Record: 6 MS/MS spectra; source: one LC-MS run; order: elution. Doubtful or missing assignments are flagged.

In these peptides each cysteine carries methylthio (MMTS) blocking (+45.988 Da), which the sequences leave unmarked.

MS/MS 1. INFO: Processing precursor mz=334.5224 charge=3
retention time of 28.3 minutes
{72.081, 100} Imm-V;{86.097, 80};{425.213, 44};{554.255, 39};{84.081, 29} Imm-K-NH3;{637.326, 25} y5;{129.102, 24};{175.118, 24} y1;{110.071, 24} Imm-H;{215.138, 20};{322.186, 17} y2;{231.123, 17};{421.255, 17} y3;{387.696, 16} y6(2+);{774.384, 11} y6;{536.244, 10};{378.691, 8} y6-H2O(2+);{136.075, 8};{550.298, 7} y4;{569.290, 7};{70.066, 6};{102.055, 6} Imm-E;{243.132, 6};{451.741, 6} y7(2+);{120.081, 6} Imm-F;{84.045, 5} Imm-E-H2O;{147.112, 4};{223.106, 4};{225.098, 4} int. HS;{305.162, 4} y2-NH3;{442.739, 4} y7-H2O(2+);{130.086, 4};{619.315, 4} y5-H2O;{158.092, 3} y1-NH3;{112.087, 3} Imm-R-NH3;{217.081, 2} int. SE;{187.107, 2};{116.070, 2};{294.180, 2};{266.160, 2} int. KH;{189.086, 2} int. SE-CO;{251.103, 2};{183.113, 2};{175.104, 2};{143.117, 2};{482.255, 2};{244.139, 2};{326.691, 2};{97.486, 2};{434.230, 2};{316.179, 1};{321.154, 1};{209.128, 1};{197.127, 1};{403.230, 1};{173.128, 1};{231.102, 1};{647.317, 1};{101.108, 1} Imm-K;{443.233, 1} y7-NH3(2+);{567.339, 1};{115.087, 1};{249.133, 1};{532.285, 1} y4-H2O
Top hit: VKHSEVFR [firm]
Precursor mass error: -0.0 ppm
Species: Saccharomyces cerevisiae

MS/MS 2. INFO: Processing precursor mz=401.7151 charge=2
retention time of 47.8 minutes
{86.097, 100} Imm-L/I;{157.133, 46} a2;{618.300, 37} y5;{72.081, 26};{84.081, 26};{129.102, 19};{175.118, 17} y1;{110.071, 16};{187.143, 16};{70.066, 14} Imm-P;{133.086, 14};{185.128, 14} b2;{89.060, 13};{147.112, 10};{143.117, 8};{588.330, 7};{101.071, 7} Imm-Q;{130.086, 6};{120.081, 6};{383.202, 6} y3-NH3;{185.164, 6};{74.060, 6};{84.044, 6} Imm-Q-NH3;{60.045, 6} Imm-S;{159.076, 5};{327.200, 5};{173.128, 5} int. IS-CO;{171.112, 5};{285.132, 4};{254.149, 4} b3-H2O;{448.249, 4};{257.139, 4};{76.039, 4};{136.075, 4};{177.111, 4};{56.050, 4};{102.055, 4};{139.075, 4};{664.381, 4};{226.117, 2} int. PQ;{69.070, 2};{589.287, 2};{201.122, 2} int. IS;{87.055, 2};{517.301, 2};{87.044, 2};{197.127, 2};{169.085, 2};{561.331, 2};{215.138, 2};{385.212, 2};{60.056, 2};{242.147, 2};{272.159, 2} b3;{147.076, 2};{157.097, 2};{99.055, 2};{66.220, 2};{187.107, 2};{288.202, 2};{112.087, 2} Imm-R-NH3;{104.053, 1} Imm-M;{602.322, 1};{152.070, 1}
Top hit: AISMPQR [tentative]

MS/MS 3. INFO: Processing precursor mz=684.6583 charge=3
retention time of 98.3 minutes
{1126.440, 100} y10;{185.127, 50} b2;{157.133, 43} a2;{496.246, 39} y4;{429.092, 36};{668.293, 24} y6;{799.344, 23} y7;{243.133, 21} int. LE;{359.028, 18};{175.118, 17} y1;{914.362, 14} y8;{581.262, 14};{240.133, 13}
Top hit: IALEIEKEPDDMGDGYTR [good]
Precursor mass error: +0.6 ppm
Species: Saccharomyces cerevisiae

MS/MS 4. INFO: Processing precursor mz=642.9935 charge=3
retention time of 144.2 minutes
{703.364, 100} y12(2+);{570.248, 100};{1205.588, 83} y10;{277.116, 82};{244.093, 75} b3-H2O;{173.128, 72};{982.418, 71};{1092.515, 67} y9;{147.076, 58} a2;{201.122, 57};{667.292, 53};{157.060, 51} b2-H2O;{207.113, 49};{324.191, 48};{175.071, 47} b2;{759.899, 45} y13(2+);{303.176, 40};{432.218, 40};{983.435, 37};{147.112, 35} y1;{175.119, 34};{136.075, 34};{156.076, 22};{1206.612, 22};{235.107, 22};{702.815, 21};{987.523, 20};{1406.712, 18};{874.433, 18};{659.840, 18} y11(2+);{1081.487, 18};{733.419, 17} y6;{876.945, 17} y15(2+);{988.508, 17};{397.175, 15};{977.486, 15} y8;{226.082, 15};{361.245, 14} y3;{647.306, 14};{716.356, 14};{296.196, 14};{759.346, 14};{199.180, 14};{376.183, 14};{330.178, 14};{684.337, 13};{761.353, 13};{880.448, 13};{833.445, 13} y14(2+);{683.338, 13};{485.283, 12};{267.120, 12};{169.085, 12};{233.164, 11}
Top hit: SSSFISILDDETRDTLK [firm]
Precursor mass error: +0.2 ppm
Species: Saccharomyces cerevisiae

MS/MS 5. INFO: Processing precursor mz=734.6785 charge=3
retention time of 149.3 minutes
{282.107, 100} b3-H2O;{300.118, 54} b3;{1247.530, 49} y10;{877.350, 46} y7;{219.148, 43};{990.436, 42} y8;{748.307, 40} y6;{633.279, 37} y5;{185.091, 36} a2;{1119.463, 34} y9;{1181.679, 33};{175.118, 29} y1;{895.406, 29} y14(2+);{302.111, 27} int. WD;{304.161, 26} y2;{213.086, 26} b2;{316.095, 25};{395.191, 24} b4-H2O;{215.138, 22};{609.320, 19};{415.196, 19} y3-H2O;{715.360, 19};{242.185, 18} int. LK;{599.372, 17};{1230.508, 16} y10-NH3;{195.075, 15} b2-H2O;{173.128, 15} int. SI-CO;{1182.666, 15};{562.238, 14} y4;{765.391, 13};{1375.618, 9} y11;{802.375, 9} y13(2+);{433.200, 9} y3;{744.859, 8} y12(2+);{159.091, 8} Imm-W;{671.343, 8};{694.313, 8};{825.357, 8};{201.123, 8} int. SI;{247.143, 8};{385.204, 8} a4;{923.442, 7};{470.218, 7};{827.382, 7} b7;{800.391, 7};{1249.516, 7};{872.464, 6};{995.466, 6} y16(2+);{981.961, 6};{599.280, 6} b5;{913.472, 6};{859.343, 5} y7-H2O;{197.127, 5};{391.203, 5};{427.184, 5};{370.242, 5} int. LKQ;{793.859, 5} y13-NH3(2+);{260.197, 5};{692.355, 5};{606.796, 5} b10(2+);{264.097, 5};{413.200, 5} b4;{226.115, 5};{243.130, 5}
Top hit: DPSIWDLKQELEDAEEER [firm]
Precursor mass error: +0.6 ppm
Species: Saccharomyces cerevisiae

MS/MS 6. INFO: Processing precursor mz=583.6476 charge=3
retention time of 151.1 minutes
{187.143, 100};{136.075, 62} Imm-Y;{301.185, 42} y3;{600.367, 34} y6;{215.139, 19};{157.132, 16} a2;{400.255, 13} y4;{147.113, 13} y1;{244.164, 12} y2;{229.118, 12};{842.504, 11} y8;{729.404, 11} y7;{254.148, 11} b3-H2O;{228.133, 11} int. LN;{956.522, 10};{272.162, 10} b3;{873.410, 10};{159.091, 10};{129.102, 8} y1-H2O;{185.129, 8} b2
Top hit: LASMLNYNLESLVGPK [firm]
Precursor mass error: +1.8 ppm
Species: Saccharomyces cerevisiae

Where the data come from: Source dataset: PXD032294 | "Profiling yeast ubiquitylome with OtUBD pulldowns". The sample analysed here came from Saccharomyces cerevisiae. Experimental condition: material: whole cell lysate, affinity pulldown eluate; medium: YPD; time: mid-exponential phase. The digest was prepared with trypsin. The experiment used Q Exactive as its mass spectrometer.